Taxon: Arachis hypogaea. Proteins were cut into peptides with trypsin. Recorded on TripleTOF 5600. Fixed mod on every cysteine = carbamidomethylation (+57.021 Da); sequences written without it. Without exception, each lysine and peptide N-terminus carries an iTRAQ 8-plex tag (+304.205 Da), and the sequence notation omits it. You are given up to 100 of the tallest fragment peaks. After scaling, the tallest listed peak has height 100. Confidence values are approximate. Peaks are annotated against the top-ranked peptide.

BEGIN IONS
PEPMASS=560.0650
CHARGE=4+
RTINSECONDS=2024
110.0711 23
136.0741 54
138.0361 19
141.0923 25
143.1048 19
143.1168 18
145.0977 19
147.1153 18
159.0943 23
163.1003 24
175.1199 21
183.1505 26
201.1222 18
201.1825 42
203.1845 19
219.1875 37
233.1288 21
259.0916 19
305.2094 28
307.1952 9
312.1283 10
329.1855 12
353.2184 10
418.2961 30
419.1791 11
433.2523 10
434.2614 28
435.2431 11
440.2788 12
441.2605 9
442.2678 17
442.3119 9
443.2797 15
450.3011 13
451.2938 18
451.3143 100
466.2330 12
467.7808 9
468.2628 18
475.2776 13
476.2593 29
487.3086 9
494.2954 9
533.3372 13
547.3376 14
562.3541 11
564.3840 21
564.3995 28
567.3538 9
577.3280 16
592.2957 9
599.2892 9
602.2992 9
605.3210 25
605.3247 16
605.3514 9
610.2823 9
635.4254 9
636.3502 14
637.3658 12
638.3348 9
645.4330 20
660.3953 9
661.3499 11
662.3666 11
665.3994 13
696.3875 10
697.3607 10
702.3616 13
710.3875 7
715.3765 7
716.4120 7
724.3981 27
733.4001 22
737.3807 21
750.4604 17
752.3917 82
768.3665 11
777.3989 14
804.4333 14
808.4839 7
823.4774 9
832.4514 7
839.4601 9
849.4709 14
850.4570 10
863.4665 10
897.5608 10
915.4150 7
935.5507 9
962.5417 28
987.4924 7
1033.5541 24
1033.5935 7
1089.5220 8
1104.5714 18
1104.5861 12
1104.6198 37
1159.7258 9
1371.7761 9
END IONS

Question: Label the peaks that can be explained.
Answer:
- 451.3143: y1 +K
- 564.3995: y2 +I
- 635.4254: y3 +A
- 750.4604: y4 +D
- 935.5507: y6 +GQ
- 468.2628: y6^2
- 567.3538: y8^2 +VV
- 442.2678: b1 +H
- 605.3247: b2 +Y
- 752.3917: b3 +F
- 849.4709: b4 +P
- 962.5417: b5 +L
- 1033.5935: b6 +A
- 1104.6198: b7 +A
- 1371.7761: y11-17
- 808.4839: y13-17^2
- 577.3280: a2
- 724.3981: a3
- 353.2184: int. PLAA
- 110.0711: imm(H)
- 136.0741: imm(Y)
- 305.2094: tag ion

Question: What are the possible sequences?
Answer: HYFPLAAVVGQDAIK
ID confidence: near certain

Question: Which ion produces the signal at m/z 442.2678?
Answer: The identity of the m/z 442.2678 peak is b1: the first residue (H), charge 1+.

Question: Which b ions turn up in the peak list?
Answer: b1, b2, b3, b4, b5, b6 and b7.